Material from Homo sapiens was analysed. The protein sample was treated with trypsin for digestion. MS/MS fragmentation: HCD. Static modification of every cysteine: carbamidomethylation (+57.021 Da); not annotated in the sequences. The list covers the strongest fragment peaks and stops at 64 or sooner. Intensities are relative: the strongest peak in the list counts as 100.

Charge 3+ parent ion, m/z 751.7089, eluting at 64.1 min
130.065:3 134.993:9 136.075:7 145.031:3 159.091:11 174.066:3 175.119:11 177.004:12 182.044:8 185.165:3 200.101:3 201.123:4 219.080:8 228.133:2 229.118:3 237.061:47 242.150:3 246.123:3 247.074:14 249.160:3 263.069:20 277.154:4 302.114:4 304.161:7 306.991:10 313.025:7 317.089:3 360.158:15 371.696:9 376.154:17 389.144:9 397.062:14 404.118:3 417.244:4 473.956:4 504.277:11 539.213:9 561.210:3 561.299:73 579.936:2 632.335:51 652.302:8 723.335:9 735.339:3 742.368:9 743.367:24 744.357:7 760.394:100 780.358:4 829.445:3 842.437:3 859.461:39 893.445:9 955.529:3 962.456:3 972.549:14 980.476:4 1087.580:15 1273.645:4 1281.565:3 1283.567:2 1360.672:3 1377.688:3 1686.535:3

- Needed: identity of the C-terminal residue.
  Arginine, i.e. R.

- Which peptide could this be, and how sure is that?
  DM[+15.9949]LYLAGLSWDLVQAGSIER, confident

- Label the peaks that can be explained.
  760.39 is y7; 561.30 is y5; 632.34 is y6; 859.46 is y8; 743.37 is y7-NH3; 263.07 is b2; 376.15 is b3; 1087.58 is y10; 972.55 is y9; 159.09 is imm. W; 504.28 is y4; 175.12 is y1; 389.14 is internal SWD; 539.21 is b4; 371.70 is y7-H2O++; 893.45 is b8; 723.34 is b6; 652.30 is b5; 136.08 is imm. Y; 304.16 is y2; 201.12 is internal LS; 417.24 is y3; 980.48 is b9; 780.36 is b7; 1273.65 is y11; 302.11 is internal WD; 277.15 is internal LY; 842.44 is y8-NH3; 242.15 is internal LAG; 1360.67 is y12; 200.10 is internal QA; 829.45 is b8-CH4SO; 249.16 is internal LY-CO; 962.46 is b9-H2O; 229.12 is internal DL; 228.13 is internal VQ

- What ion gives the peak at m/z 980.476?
  Identity of m/z 980.476: b9 - the first 9 residues (DMLYLAGLS), charge 1+.

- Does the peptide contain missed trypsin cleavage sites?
  Zero.